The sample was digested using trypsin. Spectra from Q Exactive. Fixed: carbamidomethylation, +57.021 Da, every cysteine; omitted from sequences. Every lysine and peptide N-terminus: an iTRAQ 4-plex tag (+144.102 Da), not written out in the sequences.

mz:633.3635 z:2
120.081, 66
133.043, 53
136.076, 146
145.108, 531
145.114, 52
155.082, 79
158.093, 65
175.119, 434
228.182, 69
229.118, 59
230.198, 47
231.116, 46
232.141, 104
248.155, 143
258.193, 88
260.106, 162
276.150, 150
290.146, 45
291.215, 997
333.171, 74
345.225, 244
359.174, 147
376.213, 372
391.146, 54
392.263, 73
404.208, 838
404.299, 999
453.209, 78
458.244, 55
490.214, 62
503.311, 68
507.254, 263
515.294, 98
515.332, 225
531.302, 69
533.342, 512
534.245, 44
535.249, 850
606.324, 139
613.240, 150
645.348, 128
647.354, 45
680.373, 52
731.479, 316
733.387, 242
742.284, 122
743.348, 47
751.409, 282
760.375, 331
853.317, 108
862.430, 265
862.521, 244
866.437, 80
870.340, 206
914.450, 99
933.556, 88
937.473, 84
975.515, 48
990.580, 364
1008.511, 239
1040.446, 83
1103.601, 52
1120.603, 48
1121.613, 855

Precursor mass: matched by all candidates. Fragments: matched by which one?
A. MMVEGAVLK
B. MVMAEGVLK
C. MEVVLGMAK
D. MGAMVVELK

The peptide is MGAMVVELK (D).

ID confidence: 0.99
Peak labels: whole tag = 145.108 | internal-VE = 229.118 | internal-MV = 231.116 | a1 = 248.155 | internal-GAM = 260.106 | b1 = 276.150 | y1 = 291.215 | b2 = 333.171 | internal-GAMV = 359.174 | a3 = 376.213 | b3 = 404.208 | y2 = 404.299 | a4 = 507.254 | y3-H2O = 515.332 | y3 = 533.342 | b4 = 535.249 | y5 = 731.479 | b6 = 733.387 | b7 = 862.430 | y6 = 862.521 | y7 = 933.556 | b8 = 975.515 | y8 = 990.580